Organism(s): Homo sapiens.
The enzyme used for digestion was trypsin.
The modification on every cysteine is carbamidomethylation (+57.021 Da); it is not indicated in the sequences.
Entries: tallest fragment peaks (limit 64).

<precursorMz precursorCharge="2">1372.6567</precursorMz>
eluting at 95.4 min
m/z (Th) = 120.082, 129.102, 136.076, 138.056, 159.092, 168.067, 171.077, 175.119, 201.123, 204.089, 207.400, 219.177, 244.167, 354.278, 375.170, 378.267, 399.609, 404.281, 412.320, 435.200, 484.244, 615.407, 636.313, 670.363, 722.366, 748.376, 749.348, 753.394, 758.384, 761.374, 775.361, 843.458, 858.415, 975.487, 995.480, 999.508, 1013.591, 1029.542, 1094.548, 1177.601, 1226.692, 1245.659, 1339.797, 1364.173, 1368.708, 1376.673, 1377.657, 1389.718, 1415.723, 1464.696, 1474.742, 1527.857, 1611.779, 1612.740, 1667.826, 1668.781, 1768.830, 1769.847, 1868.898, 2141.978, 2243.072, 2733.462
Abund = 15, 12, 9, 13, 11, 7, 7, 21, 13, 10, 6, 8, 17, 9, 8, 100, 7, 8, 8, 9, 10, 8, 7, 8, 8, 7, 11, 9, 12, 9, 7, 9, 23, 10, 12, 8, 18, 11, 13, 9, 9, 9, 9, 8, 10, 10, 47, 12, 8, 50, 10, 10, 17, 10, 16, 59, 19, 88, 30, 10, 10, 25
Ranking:
  ESATITCLVTGFSPADVFVQWMQ[+0.9840]R - 0.95
Mods: deamidation on Q23
Elemental formula: C122H186N30O38S2
Calculated monoisotopic mass: 2743.2986 Da
Error: +0.1 ppm
Marked peaks:
ion	m/z
y1	175.119
y3	435.200
y5	749.348
y7	995.480
y8	1094.548
y11	1377.657
y13	1611.779
y14	1668.781
y15	1769.847
y16	1868.898
y18	2141.978
y19	2243.072
b9	975.487
b14	1464.696
b5-H2O	484.244
b8-H2O	858.415
int(VT)	201.123
int(ITC)	375.170
imm F	120.082
imm W	159.092